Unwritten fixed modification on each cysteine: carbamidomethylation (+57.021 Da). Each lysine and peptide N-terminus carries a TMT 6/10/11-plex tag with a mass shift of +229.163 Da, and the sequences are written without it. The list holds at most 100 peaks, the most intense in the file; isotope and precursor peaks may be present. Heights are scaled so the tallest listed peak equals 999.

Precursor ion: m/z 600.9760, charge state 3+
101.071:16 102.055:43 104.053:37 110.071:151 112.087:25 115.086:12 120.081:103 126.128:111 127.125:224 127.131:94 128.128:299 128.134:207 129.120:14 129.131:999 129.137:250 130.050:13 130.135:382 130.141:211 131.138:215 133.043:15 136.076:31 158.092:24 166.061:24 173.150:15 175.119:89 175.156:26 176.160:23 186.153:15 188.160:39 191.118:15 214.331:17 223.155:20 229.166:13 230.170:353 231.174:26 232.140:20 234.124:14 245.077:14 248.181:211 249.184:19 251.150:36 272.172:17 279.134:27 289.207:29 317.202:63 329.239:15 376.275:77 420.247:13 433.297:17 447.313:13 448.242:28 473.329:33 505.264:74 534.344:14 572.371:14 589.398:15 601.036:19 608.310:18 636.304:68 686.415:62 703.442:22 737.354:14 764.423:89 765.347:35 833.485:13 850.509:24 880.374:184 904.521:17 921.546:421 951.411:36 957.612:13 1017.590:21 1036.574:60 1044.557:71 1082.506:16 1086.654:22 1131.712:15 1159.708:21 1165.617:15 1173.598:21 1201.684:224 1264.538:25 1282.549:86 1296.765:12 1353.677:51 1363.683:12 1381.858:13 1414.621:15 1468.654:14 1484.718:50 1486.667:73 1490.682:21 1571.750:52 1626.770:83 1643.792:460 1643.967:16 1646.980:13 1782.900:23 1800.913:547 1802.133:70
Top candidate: SMGMEDAFNKGR, probability 99%
PTMs: only the fixed ones
Explained intensity: 69%
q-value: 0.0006
Protein: Plasminogen activator inhibitor 2 (SERPINB2, P05120)
Residues: 326-337
Organism: Homo sapiens
Precursor neutral mass: 1799.906 Da
Order taken from the database: none
Labelled peaks:
129.131  reporter ion
1800.913  parent
921.546  y6
130.135  reporter ion
230.170  whole tag
128.128  reporter ion
129.137  reporter ion
127.125  reporter ion
131.138  reporter ion
130.141  reporter ion
128.134  reporter ion
880.374  b6
126.128  reporter ion
120.081  imm F
127.131  reporter ion
175.119  y1
505.264  b3
636.304  b4
317.202  b1
686.415  y4-NH3
1036.574  y7
1353.677  y10
1484.718  y11
102.055  imm E
104.053  imm M
951.411  b7
765.347  b5
289.207  a1
448.242  b2
231.174  whole tag M+1
112.087  imm R-NH3
158.092  y1-NH3
850.509  y5
703.442  y4
232.140  y2
608.310  a4
904.521  y6-NH3
589.398  y3
1165.617  y8
572.371  y3-NH3
737.354  a5
833.485  y5-NH3
420.247  a2

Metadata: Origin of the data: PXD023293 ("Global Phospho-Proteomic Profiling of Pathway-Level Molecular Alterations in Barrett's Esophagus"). Source organism: Homo sapiens. Conditions of this sample: material: esophageal biopsy; multiplexed: Barrett's esophagus, paired adjacent normal and non-Barrett's control biopsies. Proteolysis: trypsin. Tandem mass spectra were obtained on Q Exactive HF-X. Fragment peaks have been charge-reduced to 1+ wherever their charge could be determined.